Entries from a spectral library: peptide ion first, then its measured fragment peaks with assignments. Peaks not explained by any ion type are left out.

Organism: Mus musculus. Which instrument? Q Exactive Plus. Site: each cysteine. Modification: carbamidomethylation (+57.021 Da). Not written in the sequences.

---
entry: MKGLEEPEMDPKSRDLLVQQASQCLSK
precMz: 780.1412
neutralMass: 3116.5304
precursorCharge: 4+
mass_to_charge: [234.144, 259.092, 260.142, 300.155, 429.196, 473.170, 507.258, 516.252, 635.318, 653.355, 688.329, 722.348, 747.386, 747.628, 747.878, 775.895, 776.133, 776.388, 793.385, 810.742, 866.958, 867.457, 896.774, 904.420, 914.429, 921.444, 953.479, 971.013, 971.499, 979.526, 985.491, 996.174, 1032.474, 1033.493, 1035.026, 1049.501, 1099.056, 1102.565, 1148.577, 1160.496, 1215.615, 1233.615]
i: [326, 219, 454, 203, 175, 397, 245, 237, 184, 480, 432, 940, 219, 242, 221, 184, 206, 270, 964, 635, 166, 204, 205, 252, 292, 807, 701, 174, 253, 996, 252, 214, 312, 218, 285, 523, 162, 157, 160, 1000, 610, 261]
assignment: ["y2", "internal EE", "b2", "internal GLE", "internal GLEE", "internal PEMD", "y4", "y9-H2O++", "y5", "y17+++", "b6", "y6", "y26++++", "y26++++ isotope", "y26++++ 2nd isotope", "p-NH3++++", "p-NH3++++ isotope", "p-NH3++++ 2nd isotope", "y7", "y21+++", "y15++", "y15++ isotope", "y23+++", "y8-NH3", "b8", "y8", "y25+++", "y17-NH3++", "y17-NH3++ isotope", "y17++", "b17++", "y26+++", "y9-NH3", "y9-NH3 isotope", "b18++", "y9", "b19++", "y19++", "y10", "b10", "y21++", "b22-NH3++"]
How sure: 99%

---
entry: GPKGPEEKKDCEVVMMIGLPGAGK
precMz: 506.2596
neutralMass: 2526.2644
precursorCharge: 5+
mass_to_charge: [186.123, 203.121, 204.134, 215.125, 226.118, 231.116, 263.087, 265.165, 275.170, 283.139, 283.175, 332.192, 340.198, 429.244, 485.568, 518.590, 542.331, 562.270, 566.293, 599.350, 678.315, 727.849, 777.383, 842.903, 908.424, 993.471]
i: [48, 45, 124, 395, 95, 34, 27, 24, 98, 97, 67, 237, 50, 1000, 49, 76, 30, 47, 32, 260, 28, 135, 201, 290, 134, 33]
assignment: ["y2-H2O", "internal VM-CO", "y2", "y5++", "internal PGA", "internal VM", "internal MM", "b3-H2O", "y3", "internal PGAG", "b3", "y4", "b4", "y5", "b13+++", "b14+++", "y6", "b15+++", "b6", "y7", "b12++", "b13++", "b14++", "b15++", "b16++", "b18++"]
How sure: 99%